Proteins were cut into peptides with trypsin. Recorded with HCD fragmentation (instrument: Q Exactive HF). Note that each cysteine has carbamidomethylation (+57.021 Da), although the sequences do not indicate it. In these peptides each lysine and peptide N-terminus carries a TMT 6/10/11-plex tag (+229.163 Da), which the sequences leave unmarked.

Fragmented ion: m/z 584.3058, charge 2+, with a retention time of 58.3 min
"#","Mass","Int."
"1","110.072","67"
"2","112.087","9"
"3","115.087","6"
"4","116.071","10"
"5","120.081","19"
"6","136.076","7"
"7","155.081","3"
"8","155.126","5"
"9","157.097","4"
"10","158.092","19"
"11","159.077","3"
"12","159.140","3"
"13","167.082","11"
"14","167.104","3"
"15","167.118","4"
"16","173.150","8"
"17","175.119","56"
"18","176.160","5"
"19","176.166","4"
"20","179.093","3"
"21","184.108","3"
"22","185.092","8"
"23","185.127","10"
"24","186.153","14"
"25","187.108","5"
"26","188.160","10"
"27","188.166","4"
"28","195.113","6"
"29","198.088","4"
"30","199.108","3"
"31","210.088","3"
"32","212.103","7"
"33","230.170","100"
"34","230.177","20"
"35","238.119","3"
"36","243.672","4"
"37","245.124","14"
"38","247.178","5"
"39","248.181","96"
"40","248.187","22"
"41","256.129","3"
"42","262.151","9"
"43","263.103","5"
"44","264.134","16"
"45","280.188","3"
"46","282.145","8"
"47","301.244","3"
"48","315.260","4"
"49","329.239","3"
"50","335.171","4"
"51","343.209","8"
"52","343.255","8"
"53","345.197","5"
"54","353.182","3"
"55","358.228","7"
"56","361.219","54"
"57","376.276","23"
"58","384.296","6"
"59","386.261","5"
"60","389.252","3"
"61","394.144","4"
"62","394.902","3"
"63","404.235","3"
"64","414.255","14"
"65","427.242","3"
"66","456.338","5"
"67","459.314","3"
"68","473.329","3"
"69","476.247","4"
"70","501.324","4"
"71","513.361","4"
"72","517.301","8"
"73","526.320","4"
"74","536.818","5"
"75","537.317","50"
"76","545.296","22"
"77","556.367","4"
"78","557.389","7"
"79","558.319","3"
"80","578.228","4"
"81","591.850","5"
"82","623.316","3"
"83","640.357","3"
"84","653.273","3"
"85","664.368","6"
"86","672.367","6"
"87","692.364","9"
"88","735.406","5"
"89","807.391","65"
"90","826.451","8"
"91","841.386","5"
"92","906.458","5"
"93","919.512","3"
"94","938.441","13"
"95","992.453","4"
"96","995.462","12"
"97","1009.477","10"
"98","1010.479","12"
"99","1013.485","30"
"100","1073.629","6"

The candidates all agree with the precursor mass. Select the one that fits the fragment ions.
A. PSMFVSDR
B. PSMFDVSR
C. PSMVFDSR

Option B.

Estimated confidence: 99%
Labelled peaks:
112.087  immonium R-17
120.081  immonium F
158.092  y1-17
175.119  y1
230.170  tag ion
245.124  y2-17
262.151  y2
343.209  y3-18
361.219  y3
386.261  a2
394.144  MFD internal
414.255  b2
476.247  y4
517.301  a3
545.296  b3
623.316  y5
664.368  a4
692.364  b4
807.391  b5
841.386  y7
906.458  b6